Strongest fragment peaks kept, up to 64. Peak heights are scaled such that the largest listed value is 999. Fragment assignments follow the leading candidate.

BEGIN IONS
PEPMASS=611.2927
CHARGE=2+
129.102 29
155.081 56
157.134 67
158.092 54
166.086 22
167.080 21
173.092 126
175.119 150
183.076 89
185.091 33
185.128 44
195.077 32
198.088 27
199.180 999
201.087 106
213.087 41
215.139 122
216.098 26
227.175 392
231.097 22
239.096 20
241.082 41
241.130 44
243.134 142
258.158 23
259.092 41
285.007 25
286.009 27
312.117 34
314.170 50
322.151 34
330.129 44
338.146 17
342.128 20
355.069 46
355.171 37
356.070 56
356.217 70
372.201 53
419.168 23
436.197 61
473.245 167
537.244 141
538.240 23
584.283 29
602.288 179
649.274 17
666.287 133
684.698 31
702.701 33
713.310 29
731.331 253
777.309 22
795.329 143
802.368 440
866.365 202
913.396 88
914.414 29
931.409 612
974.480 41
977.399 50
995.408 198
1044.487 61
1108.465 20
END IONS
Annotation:
y1+: 175.119
y2+: 322.151
y3+: 436.197
y4+: 537.244
y5+: 666.287
y6+: 795.329
y7+: 866.365
y8+: 995.408
b2+: 227.175
b3+: 356.217
y1-NH3+: 158.092
y2-CH4SO+: 258.158
y3-CH4SO+: 372.201
y3-NH3+: 419.168
y4-CH4SO+: 473.245
y6-CH4SO+: 731.331
y7-CH4SO+: 802.368
y8-CH4SO+: 931.409
y8-H2O+: 977.399
y9-CH4SO+: 1044.487
a2+: 199.180
precursor-H2O++: 602.288
internal EA-CO: 173.092
internal EA-H2O: 183.076
internal TN-H2O: 198.088
internal EA: 201.087
internal ET-H2O: 213.087
internal LE-CO: 215.139
internal TN: 216.098
internal ET: 231.097
internal EE-H2O: 241.082
internal LE: 243.134
internal EE: 259.092
internal EAE-H2O: 312.117
internal LEA: 314.170
internal EAE: 330.129
First choice: LLEAEETNM(+15.99)R
Confidence in the match: 99%
Mods: oxidation on M9 | Chemical formula: C49H84N14O20S | Monoisotopic mass: 1220.5707 Da | Precursor error: +0.1 ppm | Bond coverage: 8 of 9 | Stretches of unproven order: none

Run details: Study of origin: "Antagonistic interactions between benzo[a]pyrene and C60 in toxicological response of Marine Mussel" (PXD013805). Species sampled: Mytilus galloprovincialis. Conditions of this sample: material: digestive gland. Enzyme used for proteolysis: trypsin. Measured on LTQ Orbitrap Velos.